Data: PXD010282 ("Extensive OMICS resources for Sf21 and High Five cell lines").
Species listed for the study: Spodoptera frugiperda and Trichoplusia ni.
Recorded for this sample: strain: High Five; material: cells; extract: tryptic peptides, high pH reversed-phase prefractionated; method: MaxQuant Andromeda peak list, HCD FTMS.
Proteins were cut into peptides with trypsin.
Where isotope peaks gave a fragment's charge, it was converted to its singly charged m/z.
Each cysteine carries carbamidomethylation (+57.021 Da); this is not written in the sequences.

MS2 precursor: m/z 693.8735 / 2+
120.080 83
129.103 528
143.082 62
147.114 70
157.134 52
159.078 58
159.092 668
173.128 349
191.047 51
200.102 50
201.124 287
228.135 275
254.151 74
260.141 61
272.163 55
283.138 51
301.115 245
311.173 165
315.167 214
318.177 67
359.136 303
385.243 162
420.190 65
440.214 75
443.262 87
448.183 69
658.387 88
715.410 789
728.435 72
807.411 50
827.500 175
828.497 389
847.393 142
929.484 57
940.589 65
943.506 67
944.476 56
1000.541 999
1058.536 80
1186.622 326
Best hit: VTWGDIGGLQNVK
P(correct): 99%
PTMs: none | Molecular formula: C62H99N17O19 | Explained intensity: 67% | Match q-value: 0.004 | Neutral mass: 1385.732 Da
Peak annotations:
120.080 83 ?
129.103 528 y1-H2O
143.082 62 ?
147.114 70 y1
157.134 52 ?
159.078 58 ?
159.092 668 imm W
173.128 349 a2
191.047 51 ?
200.102 50 ?
201.124 287 b2
228.135 275 int. IGG
254.151 74 ?
260.141 61 ?
272.163 55 ?
283.138 51 ?
301.115 245 ?
311.173 165 ?
315.167 214 ?
318.177 67 ?
359.136 303 int. WGD
385.243 162 ?
420.190 65 ?
440.214 75 ?
443.262 87 ?
448.183 69 ?
658.387 88 y6
715.410 789 y7
728.435 72 ?
807.411 50 ?
827.500 175 ?
828.497 389 y8
847.393 142 ?
929.484 57 ?
940.589 65 ?
943.506 67 ?
944.476 56 ?
1000.541 999 y10
1058.536 80 ?
1186.622 326 y11